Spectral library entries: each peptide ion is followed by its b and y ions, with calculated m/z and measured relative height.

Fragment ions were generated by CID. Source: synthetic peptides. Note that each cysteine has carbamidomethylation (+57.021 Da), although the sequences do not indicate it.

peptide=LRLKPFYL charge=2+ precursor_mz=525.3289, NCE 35
- 918.5560 <300> [b(7)]
- 780.4655 <400> [y(6)]
- 755.4927 <2500> [b(6)]
- 608.4243 <100> [b(5)]
- 539.2864 <1200> [y(4)]
- 511.3715 <3799> [b(4)]
- 468.7869 <4399> [y(7)^2]
- 459.7816 <10000> [b(7)^2]
- 442.2336 <200> [y(3)]
- 383.2765 <400> [b(3)]
- 378.2500 <800> [b(6)^2]
- 295.1652 <1700> [y(2)]
- 270.1924 <600> [b(2)]

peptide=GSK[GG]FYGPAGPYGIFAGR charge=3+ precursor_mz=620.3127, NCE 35
- 1296.6007 <100> [b(12)]
- 1008.5261 <300> [y(10)]
- 979.4632 <3301> [b(9)]
- 937.4890 <1899> [y(9)]
- 922.4418 <2600> [b(8)]
- 880.4676 <3899> [y(8)]
- 857.9387 <600> [y(15)^2]
- 851.4046 <300> [b(7)]
- 842.9095 <100> [b(16)^2]
- 814.3988 <400> [b(15)^2]
- 783.4148 <1000> [y(7)]
- 778.8802 <400> [b(14)^2]
- 754.3519 <2700> [b(6)]
- 736.8697 <2500> [y(14)^2]
- 705.3461 <1200> [b(13)^2]
- 697.3304 <4600> [b(5)]
- 663.3355 <4299> [y(13)^2]
- 648.8040 <800> [b(12)^2]
- 581.8038 <9502> [y(12)^2]
- 563.3300 <1700> [y(5)]
- 553.2931 <5200> [y(11)^2]
- 538.7616 <300> [b(10)^2]
- 534.2671 <1801> [b(4)]
- 490.2352 <1700> [b(9)^2]
- 469.2481 <6201> [y(9)^2]
- 461.7245 <500> [b(8)^2]
- 450.2459 <5801> [y(4)]
- 440.7374 <10000> [y(8)^2]
- 426.2060 <200> [b(7)^2]
- 392.2110 <200> [y(7)^2]
- 387.1987 <1000> [b(3)]
- 310.6794 <200> [y(6)^2]
- 303.1775 <800> [y(3)]
- 232.1404 <400> [y(2)]
- 225.6266 <300> [y(4)^2]

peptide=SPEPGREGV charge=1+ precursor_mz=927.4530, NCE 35
- 840.4210 <200> [y(8)]
- 810.3741 <200> [b(8)]
- 753.3526 <400> [b(7)]
- 743.3682 <2300> [y(7)]
- 624.3100 <500> [b(6)]
- 614.3256 <10000> [y(6)]
- 517.2729 <100> [y(5)]
- 460.2514 <100> [y(4)]

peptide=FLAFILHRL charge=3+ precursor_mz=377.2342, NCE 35
- 538.3460 <200> [y(4)]
- 491.8135 <1300> [y(8)^2]
- 435.2714 <10000> [y(7)^2]
- 425.2619 <300> [y(3)]
- 399.7529 <300> [y(6)^2]
- 332.1969 <300> [b(3)]
- 326.2187 <200> [y(5)^2]
- 261.1598 <1400> [b(2)]

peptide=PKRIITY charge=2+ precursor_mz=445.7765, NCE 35
- 793.4930 <800> [y(6)]
- 709.4719 <1000> [b(6)]
- 665.3981 <2200> [y(5)]
- 608.4243 <6001> [b(5)]
- 495.3402 <700> [b(4)]
- 397.2502 <400> [y(6)^2]
- 396.2129 <200> [y(3)]
- 382.2561 <700> [b(3)]
- 355.2396 <10000> [b(6)^2]
- 333.2027 <800> [y(5)^2]
- 304.7158 <1100> [b(5)^2]
- 283.1288 <3501> [y(2)]
- 226.1550 <300> [b(2)]
- 182.0812 <2700> [y(1)]

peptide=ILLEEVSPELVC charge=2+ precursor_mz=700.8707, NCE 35
- 1222.6929 <10000> [b(11)]
- 1123.6245 <4299> [b(10)]
- 1061.4819 <400> [y(9)]
- 1010.5405 <1000> [b(9)]
- 932.4393 <1000> [y(8)]
- 803.3968 <900> [y(7)]
- 784.4451 <4199> [b(7)]
- 617.2963 <6299> [y(5)]
- 598.3447 <2000> [b(5)]
- 520.2436 <100> [y(4)]
- 469.3021 <800> [b(4)]
- 391.2010 <600> [y(3)]
- 340.2595 <700> [b(3)]
- 278.1169 <1700> [y(2)]
- 227.1754 <300> [b(2)]

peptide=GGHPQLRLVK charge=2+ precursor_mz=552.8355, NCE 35
- 958.5581 <2100> [b(9)]
- 859.4897 <700> [b(8)]
- 853.5618 <10000> [y(7)]
- 756.5090 <500> [y(6)]
- 746.4056 <500> [b(7)]
- 628.4504 <600> [y(5)]
- 590.3045 <500> [b(6)]
- 524.3247 <1600> [y(9)^2]
- 515.3664 <700> [y(4)]
- 495.8140 <3201> [y(8)^2]
- 479.7827 <7100> [b(9)^2]
- 477.2205 <400> [b(5)]
- 430.2485 <2100> [b(8)^2]
- 427.2845 <1899> [y(7)^2]
- 373.7065 <400> [b(7)^2]
- 359.2653 <300> [y(3)]
- 252.1091 <3101> [b(3)]
- 246.1812 <300> [y(2)]

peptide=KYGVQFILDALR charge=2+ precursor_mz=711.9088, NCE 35
- 1294.7155 <7500> [y(11)]
- 1248.6987 <1000> [b(11)]
- 1135.6146 <400> [b(10)]
- 1131.6521 <10000> [y(10)]
- 1074.6306 <1400> [y(9)]
- 1064.5775 <6602> [b(9)]
- 975.5622 <9399> [y(8)]
- 949.5505 <1400> [b(8)]
- 847.5036 <8101> [y(7)]
- 836.4665 <1899> [b(7)]
- 723.3824 <700> [b(6)]
- 700.4352 <4600> [y(6)]
- 647.8613 <3000> [y(11)^2]
- 587.3511 <5000> [y(5)]
- 576.3140 <3899> [b(5)]
- 568.3110 <500> [b(10)^2]
- 566.3297 <200> [y(10)^2]
- 537.8190 <300> [y(9)^2]
- 488.2847 <300> [y(8)^2]
- 475.2789 <600> [b(8)^2]
- 474.2671 <2600> [y(4)]
- 448.2554 <2100> [b(4)]
- 424.2554 <300> [y(7)^2]
- 362.1949 <100> [b(6)^2]
- 359.2401 <7700> [y(3)]
- 350.7213 <100> [y(6)^2]
- 349.1870 <200> [b(3)]
- 292.1656 <800> [b(2)]
- 288.2030 <500> [y(2)]

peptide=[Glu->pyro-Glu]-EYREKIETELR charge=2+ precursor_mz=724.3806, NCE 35
- 1273.6423 <1500> [b(10)]
- 1160.5582 <10000> [b(9)]
- 1031.5156 <300> [b(8)]
- 1017.5575 <1700> [y(8)]
- 930.4680 <4700> [b(7)]
- 888.5149 <2300> [y(7)]
- 801.4254 <700> [b(6)]
- 760.4199 <1801> [y(6)]
- 688.3413 <1200> [b(5)]
- 647.3359 <1899> [y(5)]
- 637.3248 <300> [b(10)^2]
- 587.3329 <300> [y(9)^2]
- 580.7828 <200> [b(9)^2]
- 560.2463 <1100> [b(4)]
- 518.2933 <3899> [y(4)]
- 465.7376 <200> [b(7)^2]
- 431.2037 <1200> [b(3)]
- 417.2456 <200> [y(3)]
- 344.6743 <100> [b(5)^2]
- 288.2030 <7300> [y(2)]
- 275.1026 <100> [b(2)]

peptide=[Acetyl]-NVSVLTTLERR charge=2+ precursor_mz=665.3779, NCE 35
- 1173.6949 <2200> [y(10)]
- 1155.6368 <4399> [b(10)]
- 1074.6266 <400> [y(9)]
- 999.5357 <200> [b(9)]
- 987.5945 <300> [y(8)]
- 888.5261 <1700> [y(7)]
- 870.4931 <400> [b(8)]
- 775.4421 <1801> [y(6)]
- 757.4091 <600> [b(7)]
- 674.3944 <500> [y(5)]
- 656.3614 <10000> [b(6)]
- 587.3511 <1500> [y(10)^2]
- 578.3220 <400> [b(10)^2]
- 573.3467 <500> [y(4)]
- 555.3137 <3899> [b(5)]
- 537.8170 <2100> [y(9)^2]
- 494.3009 <700> [y(8)^2]
- 460.2627 <300> [y(3)]
- 444.7667 <1300> [y(7)^2]
- 442.2296 <3201> [b(4)]
- 388.2247 <200> [y(6)^2]
- 343.1612 <1400> [b(3)]
- 331.2201 <7202> [y(2)]
- 256.1292 <1899> [b(2)]

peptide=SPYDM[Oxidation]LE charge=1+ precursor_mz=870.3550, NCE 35
- 783.3229 <1100> [y(6)]
- 723.3018 <10000> [b(6)]
- 686.2701 <1000> [y(5)]
- 610.2177 <3899> [b(5)]
- 523.2068 <1400> [y(4)]
- 463.1823 <2300> [b(4)]
- 408.1799 <700> [y(3)]
- 348.1554 <1100> [b(3)]
- 261.1445 <300> [y(2)]

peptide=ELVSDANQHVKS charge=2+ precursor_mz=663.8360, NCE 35
- 1093.5272 <6562> [b(10)]
- 1084.5382 <2500> [y(10)]
- 994.4589 <1875> [b(9)]
- 985.4697 <9062> [y(9)]
- 898.4377 <2812> [y(8)]
- 857.4000 <938> [b(8)]
- 783.4108 <4062> [y(7)]
- 729.3414 <625> [b(7)]
- 712.3737 <2500> [y(6)]
- 615.2985 <938> [b(6)]
- 611.3148 <5938> [b(11)^2]
- 599.3148 <2500> [y(11)^2]
- 598.3307 <2188> [y(5)]
- 547.2673 <625> [b(10)^2]
- 544.2613 <2500> [b(5)]
- 542.7727 <10000> [y(10)^2]
- 497.7331 <312> [b(9)^2]
- 493.2385 <3438> [y(9)^2]
- 470.2722 <2812> [y(4)]
- 429.2344 <312> [b(4)]
- 392.2090 <312> [y(7)^2]
- 342.2024 <1250> [b(3)]
- 333.2133 <1562> [y(3)]
- 243.1339 <3125> [b(2)]
- 234.1448 <2812> [y(2)]

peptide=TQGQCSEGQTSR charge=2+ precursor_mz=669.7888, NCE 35
- 1164.4586 <200> [b(11)]
- 1109.4640 <10000> [y(10)]
- 1077.4265 <100> [b(10)]
- 1052.4425 <900> [y(9)]
- 976.3789 <200> [b(9)]
- 924.3840 <4600> [y(8)]
- 848.3203 <1300> [b(8)]
- 791.2988 <2100> [b(7)]
- 764.3533 <5000> [y(7)]
- 677.3213 <600> [y(6)]
- 662.2562 <500> [b(6)]
- 575.2242 <1700> [b(5)]
- 555.2357 <1500> [y(10)^2]
- 548.2787 <4800> [y(5)]
- 526.7249 <800> [y(9)^2]
- 491.2572 <400> [y(4)]
- 462.6956 <300> [y(8)^2]
- 415.1936 <1000> [b(4)]
- 363.1987 <2100> [y(3)]
- 287.1350 <600> [b(3)]
- 262.1510 <300> [y(2)]
- 230.1135 <2400> [b(2)]